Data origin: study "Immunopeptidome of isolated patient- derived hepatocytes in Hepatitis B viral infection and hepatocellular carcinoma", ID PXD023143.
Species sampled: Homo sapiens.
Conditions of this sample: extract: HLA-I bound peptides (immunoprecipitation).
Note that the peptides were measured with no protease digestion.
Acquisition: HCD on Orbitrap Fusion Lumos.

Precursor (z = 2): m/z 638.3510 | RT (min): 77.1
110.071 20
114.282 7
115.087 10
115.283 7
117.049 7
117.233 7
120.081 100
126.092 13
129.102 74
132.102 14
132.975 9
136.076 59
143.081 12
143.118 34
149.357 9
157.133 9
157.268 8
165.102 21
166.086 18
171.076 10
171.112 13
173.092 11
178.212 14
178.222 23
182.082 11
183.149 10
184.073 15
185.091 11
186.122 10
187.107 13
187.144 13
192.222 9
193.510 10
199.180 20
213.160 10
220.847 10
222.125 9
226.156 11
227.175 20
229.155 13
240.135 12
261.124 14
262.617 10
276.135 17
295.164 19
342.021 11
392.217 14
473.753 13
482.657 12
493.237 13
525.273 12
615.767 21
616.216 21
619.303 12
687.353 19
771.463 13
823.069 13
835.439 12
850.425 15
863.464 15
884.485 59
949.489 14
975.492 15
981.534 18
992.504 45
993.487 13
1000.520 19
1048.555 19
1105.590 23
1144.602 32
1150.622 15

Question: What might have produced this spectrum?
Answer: GLLESRLDPYL - 0.99

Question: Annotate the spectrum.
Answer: 132.102 = y1, 136.076 = imm Y, 143.118 = a2, 171.112 = b2, 295.164 = y2, 392.217 = y3, 863.464 = y7, 884.485 = b8, 975.492 = y8-NH3, 981.534 = b9, 992.504 = y8, 1105.590 = y9, 1144.602 = b10